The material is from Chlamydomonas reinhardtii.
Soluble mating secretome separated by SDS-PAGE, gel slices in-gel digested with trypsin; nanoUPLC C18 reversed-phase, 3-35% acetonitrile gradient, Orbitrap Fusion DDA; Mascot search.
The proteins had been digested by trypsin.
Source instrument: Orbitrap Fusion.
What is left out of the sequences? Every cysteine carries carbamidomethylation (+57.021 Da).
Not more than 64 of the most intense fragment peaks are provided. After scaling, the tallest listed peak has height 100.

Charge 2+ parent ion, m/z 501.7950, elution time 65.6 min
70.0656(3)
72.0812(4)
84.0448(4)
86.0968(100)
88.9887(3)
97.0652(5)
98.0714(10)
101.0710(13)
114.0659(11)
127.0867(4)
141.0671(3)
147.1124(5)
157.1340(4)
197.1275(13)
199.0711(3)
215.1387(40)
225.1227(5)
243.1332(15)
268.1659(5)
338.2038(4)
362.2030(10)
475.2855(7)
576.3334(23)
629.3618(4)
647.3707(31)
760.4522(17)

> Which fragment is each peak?
84.0448 is imm E-H2O, 86.0968 is imm L/I, 147.1124 is y(1), 215.1387 is a(2), 225.1227 is b(2)-H2O, 243.1332 is b(2), 338.2038 is b(3)-H2O, 362.2030 is y(3), 475.2855 is y(4), 576.3334 is y(5), 629.3618 is y(6)-H2O, 647.3707 is y(6), 760.4522 is y(7)

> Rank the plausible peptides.
ELIATLNTK
ID confidence: 0.99

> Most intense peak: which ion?
For m/z 86.0968, the assignment is imm L/I: the immonium ion of leucine or isoleucine.

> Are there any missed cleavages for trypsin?
Missed cleavages: none.